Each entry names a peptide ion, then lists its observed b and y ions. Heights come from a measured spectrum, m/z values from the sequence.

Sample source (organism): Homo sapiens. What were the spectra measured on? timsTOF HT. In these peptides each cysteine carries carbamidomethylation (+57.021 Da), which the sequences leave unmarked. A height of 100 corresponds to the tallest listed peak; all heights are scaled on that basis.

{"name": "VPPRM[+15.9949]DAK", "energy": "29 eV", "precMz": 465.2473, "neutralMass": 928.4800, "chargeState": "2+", "mz": [333.177,636.313,712.345,733.366,830.419], "I": [100,58,60,72,62], "assignment": ["y3","y5","b6","y6","y7"]}

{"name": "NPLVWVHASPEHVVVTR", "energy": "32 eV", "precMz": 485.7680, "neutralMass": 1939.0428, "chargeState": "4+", "mz": [276.167,355.719,375.235,420.240,468.767,474.303,512.283,573.372,616.331,684.346,710.431,839.473,936.526,1023.558,1094.595], "I": [50,91,35,30,100,38,46,52,30,19,43,50,36,31,42], "assignment": ["y2","y6(2+)","y3","y7(2+)","y8(2+)","y4","y9(2+)","y5","y11(2+)","b12(2+)","y6","y7","y8","y9","y10"]}

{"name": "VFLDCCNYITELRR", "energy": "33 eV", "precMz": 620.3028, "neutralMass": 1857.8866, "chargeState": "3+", "mz": [247.144,331.220,360.228,394.243,444.304,475.775,532.796,573.347,612.811,674.394,692.827,750.340,787.478,806.882,880.416,950.542,1064.585,1224.615], "I": [32,9,11,14,9,10,19,11,14,6,100,12,10,39,57,10,5,7], "assignment": ["b2","y2","b3","y6(2+)","y3","y7(2+)","y8(2+)","y4","y9(2+)","y5","y10(2+)","y11(2+)","y6","y12(2+)","y13(2+)","y7","y8","y9"]}

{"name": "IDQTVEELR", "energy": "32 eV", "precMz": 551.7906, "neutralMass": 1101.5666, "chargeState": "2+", "mz": [288.203,417.246,546.288,645.357,746.404,874.463,989.490], "I": [27,63,100,30,72,48,86], "assignment": ["y2","y3","y4","y5","y6","y7","y8"]}

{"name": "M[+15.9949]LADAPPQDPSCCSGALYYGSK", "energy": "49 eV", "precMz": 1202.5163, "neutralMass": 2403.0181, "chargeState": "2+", "mz": [447.191,454.230,518.228,615.281,617.293,801.414,945.468,955.419,1449.614], "I": [92,47,34,100,57,53,97,39,64], "assignment": ["b4","y4","b5","b6","y5","y7","y9","b9","y13"]}

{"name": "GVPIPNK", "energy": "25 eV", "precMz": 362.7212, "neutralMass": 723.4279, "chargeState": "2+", "mz": [254.150,261.156,358.208,471.293,568.345], "I": [3,24,100,16,15], "assignment": ["b3","y2","y3","y4","y5"]}

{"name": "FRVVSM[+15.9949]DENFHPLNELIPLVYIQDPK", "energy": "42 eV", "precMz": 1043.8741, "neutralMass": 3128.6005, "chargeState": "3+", "mz": [244.166,304.177,359.193,536.805,763.398,794.882,851.408,851.904,862.467,972.967,1029.509,1072.604,1075.586,1241.562,1271.138,1298.772,1443.728,1541.857], "I": [21,57,35,57,29,43,49,77,45,60,100,36,64,33,31,42,29,35], "assignment": ["y2","b2","y3","y9(2+)","y6","b13(2+)","b7","b14(2+)","y7","b16(2+)","b17(2+)","y9","y18(2+)","b10","y21(2+)","y11","b24(2+)","y13"]}

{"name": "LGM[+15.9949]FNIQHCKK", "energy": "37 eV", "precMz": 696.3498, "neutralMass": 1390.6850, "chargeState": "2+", "mz": [318.148,435.238,572.297,579.260,692.344,813.440,1074.551], "I": [69,45,100,43,39,35,32], "assignment": ["b3","y3","y4","b5","b6","y6","y8"]}